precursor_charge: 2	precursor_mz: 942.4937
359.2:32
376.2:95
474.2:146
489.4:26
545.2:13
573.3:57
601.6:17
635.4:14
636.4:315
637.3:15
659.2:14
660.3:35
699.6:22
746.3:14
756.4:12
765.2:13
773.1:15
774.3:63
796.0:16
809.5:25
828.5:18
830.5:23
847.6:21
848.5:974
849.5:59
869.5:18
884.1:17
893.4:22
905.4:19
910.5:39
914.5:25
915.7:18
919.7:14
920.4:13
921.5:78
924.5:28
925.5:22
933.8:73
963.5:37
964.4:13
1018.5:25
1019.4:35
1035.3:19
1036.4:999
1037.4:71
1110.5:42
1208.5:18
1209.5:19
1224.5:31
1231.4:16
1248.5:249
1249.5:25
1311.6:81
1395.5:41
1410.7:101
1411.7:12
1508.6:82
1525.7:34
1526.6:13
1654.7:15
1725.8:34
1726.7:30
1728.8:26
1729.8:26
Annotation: 1036.4 [b7]; 848.5 [y5]; 636.4 [y3]; 1248.5 [b9]; 474.2 [b2]; 1410.7 [y10]; 376.2 [y1]; 1508.6 [b11]; 1311.6 [y9]; 921.5 [b6]; 1037.4 [b7 13C]; 774.3 [b5]; 849.5 [y5 13C]; 573.3 [b3]; 1110.5 [y7]; 1395.5 [b10]; 963.5 [y6]; 660.3 [b4]; 1019.4 [b7-17]; 1525.7 [y11]; 1224.5 [y8]; 489.4 [y2]; 1249.5 [b9 13C]; 1018.5 [b7-18]; 830.5 [y5-18]; 893.4 [a6]; 637.3 [y3 13C]; 964.4 [y6 13C]; 1526.6 [y11 13C]; 545.2 [a3]; 1411.7 [y10 13C]
ID: (+229.16)-EDVSNFDPDFIK(+229.16)
Estimated probability: 0.99
Modifications: a TMT 6/10/11-plex tag on the N-terminus and a TMT 6/10/11-plex tag on K12 | Formula: C80[13C]8H132N16[15N]2O27 | Error: +0.5 ppm | Intensity explained: 84% | Bond coverage: 10 of 11 | Source protein: Protein kinase C eta type (PRKCH, P24723) | Stretches of unproven order: P8-D9

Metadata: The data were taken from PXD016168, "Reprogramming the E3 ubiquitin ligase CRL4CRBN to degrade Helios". Sample from Homo sapiens. Sample conditions: run type: fraction series; strain: Jurkat; material: cells; health: T-cell acute lymphoblastic leukemia cell line; time: 4 hours; tmt channels: vehicle (DMSO) x3, ALV1 1 µM, ALV2 1 µM; fraction: 1. enzyme=trypsin. These are CID spectra acquired on Orbitrap Fusion Lumos. Fragments were measured at unit resolution, so match them within 0.5 m/z.